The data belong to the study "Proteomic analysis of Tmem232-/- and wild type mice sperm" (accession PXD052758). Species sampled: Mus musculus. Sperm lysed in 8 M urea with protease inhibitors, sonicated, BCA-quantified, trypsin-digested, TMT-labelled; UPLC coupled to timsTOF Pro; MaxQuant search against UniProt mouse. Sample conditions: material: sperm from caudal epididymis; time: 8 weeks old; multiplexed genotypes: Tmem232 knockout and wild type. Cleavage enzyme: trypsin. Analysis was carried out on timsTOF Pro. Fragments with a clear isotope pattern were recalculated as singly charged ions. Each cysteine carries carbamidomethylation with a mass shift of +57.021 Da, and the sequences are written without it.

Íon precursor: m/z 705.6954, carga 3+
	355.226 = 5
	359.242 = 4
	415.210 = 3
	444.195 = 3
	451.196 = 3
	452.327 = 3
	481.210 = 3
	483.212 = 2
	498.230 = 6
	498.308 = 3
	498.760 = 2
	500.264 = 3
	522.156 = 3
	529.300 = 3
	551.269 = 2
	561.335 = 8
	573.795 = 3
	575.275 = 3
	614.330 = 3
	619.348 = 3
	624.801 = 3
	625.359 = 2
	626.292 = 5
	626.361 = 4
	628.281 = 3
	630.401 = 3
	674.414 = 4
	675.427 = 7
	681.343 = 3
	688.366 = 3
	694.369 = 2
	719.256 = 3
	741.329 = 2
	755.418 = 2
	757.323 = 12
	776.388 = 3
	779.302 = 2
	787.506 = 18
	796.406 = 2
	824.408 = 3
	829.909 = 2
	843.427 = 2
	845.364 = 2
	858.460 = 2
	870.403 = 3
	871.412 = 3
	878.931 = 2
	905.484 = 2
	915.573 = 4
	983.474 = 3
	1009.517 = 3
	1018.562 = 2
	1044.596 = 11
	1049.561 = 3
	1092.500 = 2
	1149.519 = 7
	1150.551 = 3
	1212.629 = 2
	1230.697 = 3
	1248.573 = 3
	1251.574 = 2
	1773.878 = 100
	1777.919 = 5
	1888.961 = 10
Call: no confident match